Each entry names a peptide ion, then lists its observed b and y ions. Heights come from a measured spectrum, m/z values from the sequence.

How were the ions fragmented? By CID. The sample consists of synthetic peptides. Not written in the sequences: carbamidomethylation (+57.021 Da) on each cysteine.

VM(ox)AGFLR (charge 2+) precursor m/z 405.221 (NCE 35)
175.119	20	y1
247.111	230	b2
288.203	20	y2
318.148	90	b3
355.686	180	y6²⁺
375.170	10	b4
435.271	20	y3
492.293	180	y4
522.238	10	b5
563.330	999	y5
635.322	20	b6
710.365	70	y6

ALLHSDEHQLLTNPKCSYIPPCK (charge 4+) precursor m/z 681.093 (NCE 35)
251.128	60	y4²⁺
298.213	30	b3
301.815	10	b8³⁺
307.143	50	y2
307.670	20	y5²⁺
382.196	20	b10³⁺
383.690	20	b7²⁺
384.856	20	y9³⁺
389.202	20	y6²⁺
404.196	90	y3
417.207	20	y10³⁺
419.891	20	b11³⁺
432.718	20	y7²⁺
435.271	110	b4
452.220	90	b8²⁺
453.574	50	b12³⁺
455.221	10	y11³⁺
488.904	20	y12³⁺
491.588	30	b13³⁺
501.249	999	y4
512.733	70	y8²⁺
516.249	569	b9²⁺
522.303	180	b5
523.939	50	b14³⁺
526.599	40	y13³⁺
564.293	70	y14³⁺
566.637	70	b15³⁺
572.791	450	b10²⁺
576.781	70	y9²⁺
606.980	310	y15³⁺
614.333	270	y5
619.981	250	b16³⁺
625.307	270	y10²⁺
629.333	250	b11²⁺
637.330	679	b6
648.991	250	b17³⁺
652.666	180	y16³⁺
695.680	220	y17³⁺
703.346	90	b18³⁺
732.852	240	y12²⁺
734.022	140	y18³⁺
736.878	410	b13²⁺
741.041	70	b19³⁺
763.033	160	y19³⁺
766.373	100	b7
777.396	120	y6
785.405	110	b14²⁺
789.394	410	y13²⁺
805.742	40	b21³⁺
808.719	809	y20³⁺
845.936	739	y14²⁺
846.414	659	y21³⁺
849.452	100	b15²⁺
859.086	70	b22³⁺
864.428	250	y7
884.109	70	y22³⁺
903.432	160	b8
909.966	360	y15²⁺
929.467	160	b16²⁺
972.983	130	b17²⁺
978.495	30	y16²⁺
1024.459	270	y8
1031.490	20	b9
1054.515	240	b18²⁺
1100.530	10	y18²⁺
1111.057	100	b19²⁺
1144.046	40	y19²⁺
1144.575	70	b10
1152.554	10	y9
1159.583	20	b20²⁺
1249.607	30	y10
1358.706	10	b12
1472.749	30	b13

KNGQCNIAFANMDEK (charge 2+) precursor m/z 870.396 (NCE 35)
276.155	164	y2
300.167	27	b3
391.182	82	y3
428.225	14	b4
443.714	41	b8²⁺
522.223	150	y4
552.766	14	b10²⁺
588.256	41	b5
609.788	27	b11²⁺
636.266	383	y5
675.308	55	b12²⁺
702.299	96	b6
707.303	671	y6
732.822	41	b13²⁺
797.343	178	b14²⁺
806.348	657	y14²⁺
815.383	410	b7
854.371	753	y7
886.420	274	b8
925.408	999	y8
1033.488	383	b9
1038.492	219	y9
1104.526	356	b10
1152.535	219	y10
1218.568	164	b11
1312.566	246	y11
1349.609	178	b12
1440.625	27	y12
1464.636	999	b13
1497.646	260	y13
1593.678	164	b14
1611.689	192	y14

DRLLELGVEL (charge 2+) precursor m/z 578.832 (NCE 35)
261.145	180	y2
272.135	20	b2
360.213	20	y3
385.219	20	b3
399.229	70	b7²⁺
417.234	120	y4
448.764	230	b8²⁺
498.303	190	b4
513.285	999	b9²⁺
521.319	10	y9²⁺
530.318	210	y5
627.346	270	b5
659.361	120	y6
740.430	330	b6
772.445	20	y7
797.452	110	b7
885.529	30	y8
896.520	869	b8
1025.563	220	b9

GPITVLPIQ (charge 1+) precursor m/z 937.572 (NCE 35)
268.166	21	b3
357.213	515	y3
468.282	84	b5
470.297	558	y4
569.366	11	y5
581.366	999	b6
670.413	95	y6
678.419	210	b7
783.497	21	y7
791.503	757	b8
880.550	74	y8

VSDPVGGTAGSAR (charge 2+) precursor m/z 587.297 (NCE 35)
187.108	40	b2
246.156	20	y2
302.135	100	b3
388.206	20	y9²⁺
399.187	70	b4
436.733	999	y10²⁺
461.247	180	y5
494.246	470	y11²⁺
498.256	529	b5
537.762	110	y12²⁺
555.277	170	b6
562.294	120	y6
612.299	50	b7
619.316	190	y7
676.337	519	y8
713.346	80	b8
775.406	70	y9
784.384	20	b9
872.458	529	y10
928.437	20	b11
987.485	160	y11
1074.517	20	y12

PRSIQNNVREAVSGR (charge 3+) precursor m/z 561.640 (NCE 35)
175.119	40	y1
232.140	10	y2
254.161	80	b2
319.172	60	y3
341.193	30	b3
348.693	20	b6²⁺
387.714	30	y7²⁺
405.714	60	b7²⁺
418.241	80	y4
437.249	90	y8²⁺
454.277	40	b4
455.249	30	b8²⁺
489.278	180	y5
494.270	50	y9²⁺
533.299	110	b9²⁺
551.292	80	y10²⁺
582.336	80	b5
597.821	130	b10²⁺
615.321	110	y11²⁺
618.321	200	y6
633.339	80	b11²⁺
671.863	110	y12²⁺
682.873	120	b12²⁺
696.379	60	b6
715.379	999	y13²⁺
726.389	120	b13²⁺
754.900	340	b14²⁺
793.430	30	y14²⁺
810.422	80	b7
909.490	30	b8